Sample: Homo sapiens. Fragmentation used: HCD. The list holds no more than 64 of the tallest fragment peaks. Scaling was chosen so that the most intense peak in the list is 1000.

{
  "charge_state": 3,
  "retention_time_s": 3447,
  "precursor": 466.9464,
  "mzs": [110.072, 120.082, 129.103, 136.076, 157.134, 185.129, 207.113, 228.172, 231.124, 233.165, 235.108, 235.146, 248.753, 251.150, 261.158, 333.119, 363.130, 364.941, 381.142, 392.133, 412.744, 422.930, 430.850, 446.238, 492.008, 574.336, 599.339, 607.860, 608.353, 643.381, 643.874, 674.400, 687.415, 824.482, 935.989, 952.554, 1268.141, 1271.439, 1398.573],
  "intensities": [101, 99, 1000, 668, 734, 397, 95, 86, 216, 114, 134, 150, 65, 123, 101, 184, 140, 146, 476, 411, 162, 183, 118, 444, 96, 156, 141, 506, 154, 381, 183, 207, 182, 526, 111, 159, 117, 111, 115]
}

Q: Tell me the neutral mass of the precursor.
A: It is 1397.817 Da, since (m/z − 1.00728) × 3 gives that value.

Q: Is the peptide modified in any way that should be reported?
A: No.

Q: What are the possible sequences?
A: LAYVKHLKGQNK - secure

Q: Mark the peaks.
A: 110.07 is imm H | 129.10 is y1-H2O | 136.08 is imm Y | 157.13 is a2 | 185.13 is b2 | 207.11 is int AY-CO | 228.17 is int VK | 235.11 is int AY | 251.15 is int HL | 261.16 is y2 | 412.74 is y7^2 | 446.24 is y4 | 574.34 is y5 | 599.34 is y10-NH3^2 | 607.86 is y10^2 | 643.38 is y11^2 | 687.42 is y6 | 824.48 is y7